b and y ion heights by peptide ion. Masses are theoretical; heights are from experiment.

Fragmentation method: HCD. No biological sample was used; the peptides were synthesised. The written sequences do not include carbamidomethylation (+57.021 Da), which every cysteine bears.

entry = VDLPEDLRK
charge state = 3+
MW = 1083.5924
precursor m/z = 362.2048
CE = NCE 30
(147.113,12) y1
(215.103,6) b2
(303.214,3) y2
(379.214,100) y6 2+
(416.298,21) y3
(435.756,8) y7 2+
(493.269,2) y8 2+
(531.325,16) y4
(660.367,21) y5
(757.420,40) y6

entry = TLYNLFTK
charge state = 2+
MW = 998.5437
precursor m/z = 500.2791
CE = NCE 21
(147.113,2) y1
(215.139,56) b2
(248.160,3) y2
(378.202,2) b3
(393.213,4) y6 2+
(395.229,3) y3
(449.755,4) y7 2+
(492.245,1) b4
(508.313,2) y4
(605.329,1) b5
(622.356,10) y5
(752.398,1) b6
(785.419,100) y6
(853.445,1) b7
(898.503,3) y7

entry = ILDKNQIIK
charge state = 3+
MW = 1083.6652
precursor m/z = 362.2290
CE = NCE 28
(147.113,87) y1
(227.175,13) b2
(260.197,47) y2
(372.242,53) y6 2+
(373.281,12) y3
(429.756,100) y7 2+
(486.298,89) y8 2+
(501.340,14) y4
(615.382,81) y5
(712.399,41) b6
(743.477,46) y6
(825.483,10) b7
(858.504,64) y7

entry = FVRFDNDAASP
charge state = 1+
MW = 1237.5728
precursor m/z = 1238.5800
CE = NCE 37
(116.071,4) y1
(247.144,37) b2
(403.245,46) b3
(550.314,4) b4
(665.341,100) b5
(779.383,14) b6
(894.410,100) b7
(965.448,6) b8
(992.443,5) y9
(1036.485,6) b9
(1123.517,10) b10